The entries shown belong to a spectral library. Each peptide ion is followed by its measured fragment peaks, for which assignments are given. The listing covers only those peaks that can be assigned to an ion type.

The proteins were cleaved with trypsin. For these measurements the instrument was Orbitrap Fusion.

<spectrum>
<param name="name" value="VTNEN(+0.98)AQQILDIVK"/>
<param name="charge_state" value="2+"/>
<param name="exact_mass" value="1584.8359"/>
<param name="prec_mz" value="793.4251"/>
<m_z>147.112 173.127 183.112 201.122 216.096 226.081 244.091 246.180 297.154 315.165 342.202 345.139 359.264 416.213 427.182 430.157 444.208 474.292 587.376 613.247 630.274 636.345 684.364 684.859 693.368 700.460 734.887 735.382 743.891 811.494 828.519 886.396 938.568 939.555 956.577 982.450 999.476 1027.614 1125.609 1142.641 1253.677 1271.683 1368.695 1385.725</m_z>
<height>185 193 75 197 217 141 280 283 176 103 51 115 145 65 47 61 185 367 455 63 73 120 42 48 171 273 41 61 64 117 300 59 52 210 485 48 42 246 87 999 75 234 45 174</height>
<ann>"y1" "a2" "b2-H2O" "b2" "int TN" "int NE-H2O" "int NE" "y2" "b3-H2O" "b3" "int ILD" "int TNE" "y3" "a4" "b4-NH3" "int NEN(+0.98)A" "b4" "y4" "y5" "b6-NH3" "b6" "y11²⁺" "y12-H2O²⁺" "y12-NH3²⁺" "y12²⁺" "y6" "y13-H2O²⁺" "y13-NH3²⁺" "y13²⁺" "y7-NH3" "y7" "b8" "y8-H2O" "y8-NH3" "y8" "b9-NH3" "b9" "y9" "y10-NH3" "y10" "y11-H2O" "y11" "y12-NH3" "y12"</ann>
</spectrum>
Reliability: 99%

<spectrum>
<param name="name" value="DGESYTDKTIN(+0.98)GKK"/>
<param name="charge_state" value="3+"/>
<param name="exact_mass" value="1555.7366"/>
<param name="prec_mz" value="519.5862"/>
<m_z>136.076 145.061 147.113 159.076 173.055 186.124 187.071 217.082 223.107 251.103 274.103 284.088 302.098 332.229 345.177 371.120 389.130 395.246 447.256 452.759 494.277 503.282 513.583 560.340 575.808 584.814 619.324 628.330 643.375 661.388 683.845 692.850 712.354 721.361 789.482 904.506 979.397 997.406 1005.553</m_z>
<height>79 136 99 27 204 41 53 38 117 43 43 89 123 211 25 39 24 38 214 42 54 286 56 79 70 300 161 999 23 108 167 283 42 190 60 61 35 35 84</height>
<ann>"imm(Y)" "a2" "y1" "int GE-CO" "b2" "int GK" "int GE" "int ES" "int SY-CO" "int SY" "a3" "b3-H2O" "b3" "y3" "int TDK" "b4-H2O" "b4" "y7²⁺" "y4" "y8²⁺" "y9-H2O²⁺" "y9²⁺" "p-H2O³⁺" "y5" "y10-H2O²⁺" "y10²⁺" "y11-H2O²⁺" "y11²⁺" "y6-H2O" "y6" "y12-H2O²⁺" "y12²⁺" "y13-H2O²⁺" "y13²⁺" "y7" "y8" "b9-H2O" "b9" "y9"</ann>
</spectrum>
Reliability: 99%